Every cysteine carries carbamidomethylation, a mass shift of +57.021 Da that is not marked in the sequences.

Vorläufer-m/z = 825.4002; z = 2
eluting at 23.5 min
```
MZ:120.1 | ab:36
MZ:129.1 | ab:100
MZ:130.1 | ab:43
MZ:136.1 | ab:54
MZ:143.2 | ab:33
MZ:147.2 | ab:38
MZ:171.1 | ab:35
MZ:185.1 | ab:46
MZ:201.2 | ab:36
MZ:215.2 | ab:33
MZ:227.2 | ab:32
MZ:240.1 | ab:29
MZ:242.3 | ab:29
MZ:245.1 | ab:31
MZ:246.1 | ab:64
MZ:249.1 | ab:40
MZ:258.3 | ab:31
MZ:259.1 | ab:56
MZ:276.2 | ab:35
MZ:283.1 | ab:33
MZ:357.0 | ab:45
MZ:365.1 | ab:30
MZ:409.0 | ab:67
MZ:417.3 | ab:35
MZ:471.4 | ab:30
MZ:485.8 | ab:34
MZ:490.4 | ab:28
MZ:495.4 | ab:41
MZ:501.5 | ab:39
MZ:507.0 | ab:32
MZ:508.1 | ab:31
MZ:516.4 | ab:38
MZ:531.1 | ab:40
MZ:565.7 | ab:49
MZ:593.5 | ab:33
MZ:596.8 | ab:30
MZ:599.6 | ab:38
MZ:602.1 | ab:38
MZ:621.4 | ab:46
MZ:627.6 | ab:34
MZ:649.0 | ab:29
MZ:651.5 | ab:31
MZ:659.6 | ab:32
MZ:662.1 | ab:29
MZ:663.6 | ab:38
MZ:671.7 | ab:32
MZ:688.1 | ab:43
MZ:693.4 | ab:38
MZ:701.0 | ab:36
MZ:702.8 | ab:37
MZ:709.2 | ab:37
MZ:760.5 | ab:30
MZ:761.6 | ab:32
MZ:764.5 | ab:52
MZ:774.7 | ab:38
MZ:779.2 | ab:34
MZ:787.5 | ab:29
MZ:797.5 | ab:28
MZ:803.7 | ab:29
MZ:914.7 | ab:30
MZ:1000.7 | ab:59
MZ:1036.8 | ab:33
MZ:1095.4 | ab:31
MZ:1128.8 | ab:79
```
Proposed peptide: MNYIGAHVSSSGGLEK
Confidence: secure, 99%
Competing matches: none close
Modifications: none | Calculated mass: 1648.7879 Da | Precursor error: -1.2 ppm | Matched intensity: 22% | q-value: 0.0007 | Protein: Probable endonuclease 4 (nfo, P57237) | Position in protein: 1-16 | Stretches of unproven order: M1-N2, G5-A6, S9-L14
Peak assignments: y1-H2O = 129.1, immonium Y = 136.1, y1 = 147.2, b2 = 246.1, y2 = 276.2, y13 2+ = 621.4, y8 = 764.5, b7 = 787.5, y10 = 1000.7, y12 = 1128.8

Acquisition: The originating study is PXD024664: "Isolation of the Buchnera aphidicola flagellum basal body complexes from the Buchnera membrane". Material from Buchnera aphidicola str. APS (Acyrthosiphon pisum) was analysed. Sample details: strain: APS (symbiont of Acyrthosiphon pisum); material: Buchnera cells isolated from pea aphids; host: Acyrthosiphon pisum line LSR1, 4th instar. Peptides were generated by digestion with trypsin. Recorded on Orbitrap Fusion. Fragment m/z values are accurate only to about 0.5.